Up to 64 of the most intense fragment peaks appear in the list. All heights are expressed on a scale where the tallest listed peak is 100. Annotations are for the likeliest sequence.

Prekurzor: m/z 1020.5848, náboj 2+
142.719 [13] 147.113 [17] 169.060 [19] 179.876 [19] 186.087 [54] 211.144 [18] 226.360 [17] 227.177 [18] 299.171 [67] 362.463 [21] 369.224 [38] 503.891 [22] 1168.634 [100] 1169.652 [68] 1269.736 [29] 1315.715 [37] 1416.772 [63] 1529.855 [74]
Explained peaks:
mz,ion
369.224,y3 +PPR
1315.715,y12
1416.772,y13 +T
1529.855,y14 +I
186.087,b2 +GQ
299.171,b3 +I
169.060,b2-NH3
211.144,internal PL
227.177,internal IL
Sequence: GQILVITFPLVGNYGVPPR (high, 90%)
Mods: none | Molecular formula: C97H154N24O24 | Precursor error: -0.8 ppm | Backbone bonds with an ion: 6 of 18 | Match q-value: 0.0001 | Measured neutral mass: 2039.155 Da | Residues whose order the peaks leave open: G1-Q2, L4-V5, F8-V16, P17-R19

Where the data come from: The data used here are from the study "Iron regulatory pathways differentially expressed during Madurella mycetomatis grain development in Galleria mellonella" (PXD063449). The biological source of the sample is Madurella mycetomatis. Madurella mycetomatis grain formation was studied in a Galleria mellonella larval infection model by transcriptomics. Recorded for this sample: strain: MM55; material: mycelia; treatment: iron limitation; time: 7 days; medium: iron-deplete yeast nitrogen base with glucose and glutamine, pH 6.5; extract: SDS lysate, FASP tryptic digest. The digesting enzyme was trypsin. How were the spectra acquired? On Q Exactive, using HCD.